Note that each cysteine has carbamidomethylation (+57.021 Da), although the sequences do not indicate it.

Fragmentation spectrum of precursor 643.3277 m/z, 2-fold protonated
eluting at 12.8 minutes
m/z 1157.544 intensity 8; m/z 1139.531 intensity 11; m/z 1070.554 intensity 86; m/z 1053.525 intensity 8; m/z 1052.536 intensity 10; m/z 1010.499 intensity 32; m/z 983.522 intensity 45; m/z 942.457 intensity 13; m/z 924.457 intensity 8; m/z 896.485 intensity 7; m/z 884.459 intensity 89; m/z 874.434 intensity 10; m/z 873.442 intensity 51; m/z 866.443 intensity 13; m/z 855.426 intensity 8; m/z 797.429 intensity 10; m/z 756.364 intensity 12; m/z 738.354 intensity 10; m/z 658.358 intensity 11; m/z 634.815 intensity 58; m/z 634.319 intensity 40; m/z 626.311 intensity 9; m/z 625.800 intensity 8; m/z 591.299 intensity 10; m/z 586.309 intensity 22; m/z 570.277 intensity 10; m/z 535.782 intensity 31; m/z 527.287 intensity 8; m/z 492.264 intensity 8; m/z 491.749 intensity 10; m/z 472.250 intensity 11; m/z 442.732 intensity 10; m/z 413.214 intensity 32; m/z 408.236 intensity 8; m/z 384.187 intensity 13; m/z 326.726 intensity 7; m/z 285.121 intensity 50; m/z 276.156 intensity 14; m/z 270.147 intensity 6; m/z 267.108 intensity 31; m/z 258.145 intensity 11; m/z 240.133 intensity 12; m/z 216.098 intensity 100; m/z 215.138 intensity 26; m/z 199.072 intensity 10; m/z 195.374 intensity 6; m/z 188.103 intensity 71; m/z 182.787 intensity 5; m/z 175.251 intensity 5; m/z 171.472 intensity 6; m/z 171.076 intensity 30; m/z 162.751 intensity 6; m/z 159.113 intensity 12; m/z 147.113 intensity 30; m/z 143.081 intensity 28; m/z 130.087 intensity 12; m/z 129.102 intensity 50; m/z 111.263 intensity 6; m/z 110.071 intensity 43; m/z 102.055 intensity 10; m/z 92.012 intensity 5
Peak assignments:
147.11,y1 +K
276.16,y2 +E
413.21,y3 +H
797.43,y6 +LRD
884.46,y7 +S
442.73,y7^2+
983.52,y8 +V
492.26,y8^2+
1070.55,y9 +S
535.78,y9^2+
586.31,y10^2+ +T
216.10,b2 +NT
873.44,b8
1010.50,b9 +H
1139.53,b10 +E
570.28,b10^2+
129.10,y1-18
130.09,y1-17
258.15,y2-18
866.44,y7-18
1052.54,y9-18
1053.53,y9-17
199.07,b2-17
285.12,b3-18
384.19,b4-18
855.43,b8-18
188.10,a2
634.32,p-18^2+
634.82,p-17^2+
267.11,internal HE
472.25,internal SLRD
102.06,E immonium
110.07,H immonium
Hits:
1. NTSVSLRDHEK, high
Mods: none
Chemical formula: C52H88N18O20
Calculated monoisotopic mass: 1284.6422 Da
Matched intensity: 78%
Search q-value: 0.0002

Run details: Taxon: Mytilus edulis. Sample conditions: material: digestive gland mitochondria; extract: phosphoprotein enrichment; treatment: normoxic control. For digestion, trypsin was used. Mass spectrometer used: Q Exactive.